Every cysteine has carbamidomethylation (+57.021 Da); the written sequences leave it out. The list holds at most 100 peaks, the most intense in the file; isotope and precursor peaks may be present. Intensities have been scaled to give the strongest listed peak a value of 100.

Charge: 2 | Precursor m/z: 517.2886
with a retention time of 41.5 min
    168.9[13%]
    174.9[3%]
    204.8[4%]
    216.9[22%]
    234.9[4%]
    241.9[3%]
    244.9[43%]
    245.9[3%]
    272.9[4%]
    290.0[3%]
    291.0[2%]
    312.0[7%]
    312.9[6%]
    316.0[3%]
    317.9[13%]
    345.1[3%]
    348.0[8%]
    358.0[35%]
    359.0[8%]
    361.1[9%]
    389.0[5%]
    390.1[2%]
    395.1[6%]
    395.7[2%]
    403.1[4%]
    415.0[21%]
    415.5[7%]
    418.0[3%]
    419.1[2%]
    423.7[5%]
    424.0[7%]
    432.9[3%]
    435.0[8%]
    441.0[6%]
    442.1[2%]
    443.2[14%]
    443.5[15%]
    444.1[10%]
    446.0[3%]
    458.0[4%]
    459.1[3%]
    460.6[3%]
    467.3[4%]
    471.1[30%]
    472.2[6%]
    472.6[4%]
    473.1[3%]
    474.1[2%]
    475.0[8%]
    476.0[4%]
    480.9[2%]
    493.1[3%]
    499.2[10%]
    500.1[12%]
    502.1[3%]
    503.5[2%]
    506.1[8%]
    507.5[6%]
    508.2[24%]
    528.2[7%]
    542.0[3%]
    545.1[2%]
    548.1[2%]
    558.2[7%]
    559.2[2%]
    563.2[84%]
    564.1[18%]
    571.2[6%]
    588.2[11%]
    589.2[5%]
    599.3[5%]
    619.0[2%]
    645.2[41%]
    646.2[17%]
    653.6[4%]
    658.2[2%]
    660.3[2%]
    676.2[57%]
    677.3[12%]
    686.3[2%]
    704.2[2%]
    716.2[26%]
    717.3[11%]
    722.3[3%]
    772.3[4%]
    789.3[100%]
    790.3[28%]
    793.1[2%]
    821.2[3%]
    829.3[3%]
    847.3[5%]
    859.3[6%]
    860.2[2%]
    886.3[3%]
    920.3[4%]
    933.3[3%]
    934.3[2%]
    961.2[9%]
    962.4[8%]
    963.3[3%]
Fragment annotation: y3+ +SGK (291.0), y4+ +G (348.0), y5+ +S (435.0), y6+ +A (506.1), y7+ +G (563.2), y8+ +L (676.2), y9+ +I (789.3), y10+ +M (920.3), b2+ +IM (244.9), b3+ +I (358.0), b4+ +L (471.1), b5+ +G (528.2), b6+ +A (599.3), b7+ +S (686.3), y7-H2O+ (545.1), y9-NH3+ (772.3), a2+ (216.9), a4+ (443.2), precursor-H2O++ (508.2), b3+ M+1 (359.0), b4+ M+1 (472.2), y7+ M+1 (564.1), y8+ M+1 (677.3), y9+ M+1 (790.3)
Rank 1: IMILGASGSGK
ID confidence: 99%
PTMs: none
Formula: C44H80N12O14S
Error: -1.1 ppm
Explained intensity: 54%
Backbone bonds with an ion: 8 of 10
Measured neutral mass: 1032.563 Da
Order taken from the database: S9-K11

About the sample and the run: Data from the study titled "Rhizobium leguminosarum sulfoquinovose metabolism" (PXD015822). Sample origin: Rhizobium cf. leguminosarum. Conditions of this sample: material: whole cell lysate; treatment: sulfoquinovose. Proteins were proteolysed with trypsin. Spectra from LTQ Orbitrap Elite, fragmentation method CID. Fragment tolerance: 0.5 m/z.